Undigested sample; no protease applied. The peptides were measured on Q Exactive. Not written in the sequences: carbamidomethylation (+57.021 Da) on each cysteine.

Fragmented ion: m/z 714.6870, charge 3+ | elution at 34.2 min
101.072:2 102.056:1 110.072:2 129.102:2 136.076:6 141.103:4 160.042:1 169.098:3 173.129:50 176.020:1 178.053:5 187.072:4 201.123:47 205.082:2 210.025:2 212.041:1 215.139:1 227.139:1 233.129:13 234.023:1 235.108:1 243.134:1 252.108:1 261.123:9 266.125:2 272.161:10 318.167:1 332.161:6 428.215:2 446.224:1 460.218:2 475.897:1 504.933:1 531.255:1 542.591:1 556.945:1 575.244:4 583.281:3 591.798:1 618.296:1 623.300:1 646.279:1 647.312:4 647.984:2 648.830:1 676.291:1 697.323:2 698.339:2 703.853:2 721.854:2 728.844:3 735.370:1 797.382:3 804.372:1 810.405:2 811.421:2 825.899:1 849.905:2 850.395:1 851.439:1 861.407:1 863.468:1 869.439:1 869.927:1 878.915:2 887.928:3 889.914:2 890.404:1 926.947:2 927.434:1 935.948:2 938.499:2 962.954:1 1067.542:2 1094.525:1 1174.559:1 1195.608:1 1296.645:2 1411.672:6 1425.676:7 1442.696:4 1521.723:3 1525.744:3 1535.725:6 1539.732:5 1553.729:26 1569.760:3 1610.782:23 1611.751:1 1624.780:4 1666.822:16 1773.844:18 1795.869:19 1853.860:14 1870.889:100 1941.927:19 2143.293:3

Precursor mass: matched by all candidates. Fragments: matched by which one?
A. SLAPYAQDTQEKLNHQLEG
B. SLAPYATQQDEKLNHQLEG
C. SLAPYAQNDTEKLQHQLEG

Answer: A, SLAPYAQDTQEKLNHQLEG. In terms of matched b and y ions, the counts are 20 for A, 17 for B and 14 for C.

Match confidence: secure
Identified fragments: 101.072 imm Q, 102.056 imm E, 110.072 imm H, 136.076 imm Y, 141.103 AP-CO internal, 169.098 AP internal, 173.129 a(2), 187.072 y(2)-H2O, 201.123 b(2), 205.082 y(2), 215.139 LE-CO internal, 233.129 PY-CO internal, 235.108 YA internal, 243.134 LE internal, 252.108 NH internal, 261.123 PY internal, 266.125 HQ internal, 272.161 b(3), 318.167 y(3), 332.161 APY internal, 428.215 y(4)-H2O, 446.224 y(4), 460.218 PYAQ internal, 575.244 PYAQD internal, 583.281 y(5), 647.984 y(17) 3+, 648.830 y(11) 2+, 676.291 PYAQDT internal, 697.323 y(6), 797.382 y(14)-NH3 2+, 810.405 y(7), 878.915 y(15)-NH3 2+, 926.947 y(16)-H2O 2+, 927.434 y(16)-NH3 2+, 935.948 y(16) 2+, 938.499 y(8), 962.954 y(17)-NH3 2+, 1067.542 y(9), 1195.608 y(10), 1296.645 y(11), 1411.672 y(12), 1521.723 y(13)-H2O, 1539.732 y(13), 1610.782 y(14), 1773.844 y(15), 1853.860 y(16)-NH3, 1870.889 y(16), 1941.927 y(17)